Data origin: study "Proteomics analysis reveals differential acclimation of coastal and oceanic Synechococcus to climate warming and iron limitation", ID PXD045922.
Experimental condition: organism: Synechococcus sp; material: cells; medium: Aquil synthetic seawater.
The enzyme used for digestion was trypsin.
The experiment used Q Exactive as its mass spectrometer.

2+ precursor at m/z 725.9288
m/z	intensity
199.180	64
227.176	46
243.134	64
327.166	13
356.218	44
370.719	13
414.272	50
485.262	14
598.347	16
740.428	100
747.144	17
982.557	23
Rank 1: ILEIEIPQTPAVK - 0.99
Molecular formula: C67H115N15O20
Calculated mass: 1449.8443 Da
Mass error: -0.9 ppm
Explained intensity: 96%
Cleavages seen: 6 of 12
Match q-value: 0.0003
Peak assignments: a2+ = 199.180; b2+ = 227.176; internal LE = 243.134; internal PQT = 327.166; b3+ = 356.218; y7++ = 370.719; y4+ = 414.272; internal LEIE = 485.262; b5+ = 598.347; y7+ = 740.428; y9+ = 982.557